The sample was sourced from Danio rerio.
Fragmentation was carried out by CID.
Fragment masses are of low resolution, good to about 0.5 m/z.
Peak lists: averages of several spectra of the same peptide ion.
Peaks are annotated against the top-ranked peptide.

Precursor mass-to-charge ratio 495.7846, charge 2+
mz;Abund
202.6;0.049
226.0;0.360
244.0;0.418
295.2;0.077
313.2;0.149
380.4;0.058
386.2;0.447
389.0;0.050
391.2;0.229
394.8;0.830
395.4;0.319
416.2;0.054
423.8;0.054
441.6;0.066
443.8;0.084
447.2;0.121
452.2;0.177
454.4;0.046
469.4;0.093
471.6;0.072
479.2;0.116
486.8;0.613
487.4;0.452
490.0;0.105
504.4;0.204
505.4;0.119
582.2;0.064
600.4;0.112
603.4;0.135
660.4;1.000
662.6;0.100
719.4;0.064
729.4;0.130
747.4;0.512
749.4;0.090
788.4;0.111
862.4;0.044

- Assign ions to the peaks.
  - 244.0: y2+
- 391.2: y3+
- 504.4: y4+
- 603.4: y5+
- 660.4: y6+
- 788.4: y7+
- 394.8: y7++
- 452.2: y8++
- 600.4: b6+
- 747.4: b7+
- 226.0: y2-H2O+
- 313.2: b3-H2O+
- 469.4: b5-H2O+
- 582.2: b6-H2O+
- 729.4: b7-H2O+
- 719.4: a7+
- 486.8: p-H2O++

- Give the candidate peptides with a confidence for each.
  SDKGVLFPK
Estimated confidence: 99%

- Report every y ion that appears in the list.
  y2, y3, y4, y5, y6, y7 and y8.

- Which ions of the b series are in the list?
  b6 and b7.

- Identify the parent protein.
  Fructose-bisphosphate aldolase B (aldob, Q8JH71), residues 88 to 96.

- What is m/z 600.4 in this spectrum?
  The peak at m/z 600.4 comes from b6+, that is, the first 6 residues (SDKGVL), charge 1+.